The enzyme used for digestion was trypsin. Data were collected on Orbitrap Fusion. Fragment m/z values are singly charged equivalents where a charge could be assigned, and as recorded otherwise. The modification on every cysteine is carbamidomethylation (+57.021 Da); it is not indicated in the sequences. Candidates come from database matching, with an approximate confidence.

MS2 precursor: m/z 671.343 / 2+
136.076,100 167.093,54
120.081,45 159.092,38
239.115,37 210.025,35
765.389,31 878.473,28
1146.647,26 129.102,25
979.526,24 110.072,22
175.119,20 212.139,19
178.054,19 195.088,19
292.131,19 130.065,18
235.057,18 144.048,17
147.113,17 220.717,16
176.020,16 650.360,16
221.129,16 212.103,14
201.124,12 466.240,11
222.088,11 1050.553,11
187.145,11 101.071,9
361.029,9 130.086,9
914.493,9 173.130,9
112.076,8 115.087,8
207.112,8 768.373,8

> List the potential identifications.
  GAYATLDALYGAR	confident, 99%

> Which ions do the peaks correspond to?
175.119 is y1 +R | 466.240 is y4 +YGA | 650.360 is y6 +AL | 765.389 is y7 +D | 878.473 is y8 +L | 979.526 is y9 +T | 1050.553 is y10 +A | 292.131 is b3 +GAY | 101.071 is a2 | 136.076 is imm. Y

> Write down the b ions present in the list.
b3.

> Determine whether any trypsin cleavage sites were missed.
No site was missed.

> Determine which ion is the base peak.
m/z 136.076 is due to imm. Y, that is, the immonium ion of tyrosine.

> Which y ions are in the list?
y1, y4, y6, y7, y8, y9 and y10.